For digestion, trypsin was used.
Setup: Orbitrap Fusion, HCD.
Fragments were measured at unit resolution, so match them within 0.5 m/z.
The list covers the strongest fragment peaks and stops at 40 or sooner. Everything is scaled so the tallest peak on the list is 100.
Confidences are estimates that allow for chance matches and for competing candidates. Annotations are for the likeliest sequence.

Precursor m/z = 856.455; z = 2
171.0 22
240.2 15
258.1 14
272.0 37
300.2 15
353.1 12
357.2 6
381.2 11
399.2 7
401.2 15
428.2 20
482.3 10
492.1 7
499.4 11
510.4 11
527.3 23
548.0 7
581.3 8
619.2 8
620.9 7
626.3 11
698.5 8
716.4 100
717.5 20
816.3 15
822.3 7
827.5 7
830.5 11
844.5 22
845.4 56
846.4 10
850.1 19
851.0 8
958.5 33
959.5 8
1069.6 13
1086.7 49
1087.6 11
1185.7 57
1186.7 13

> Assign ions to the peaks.
401.2,y3 +EPR
619.2,y5 +AF
716.4,y6 +P
845.4,y7 +E
958.5,y8 +L
1086.7,y9 +Q
1185.7,y10 +V
171.0,b2 +GL
300.2,b3 +E
428.2,b4 +Q
527.3,b5 +V
626.3,b6 +V
827.5,y7-18
1069.6,y9-17
510.4,b5-17
499.4,a5
272.0,y2 or a3
717.5,y6+i
846.4,y7+i
959.5,y8+i
1087.6,y9+i
1186.7,y10+i

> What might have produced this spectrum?
GLEQVVQLEPAFEPR
Assignment confidence: secure

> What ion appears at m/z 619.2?
The identity of the m/z 619.2 peak is y5: the last 5 residues (AFEPR), charge 1+.

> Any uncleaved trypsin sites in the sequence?
None were missed.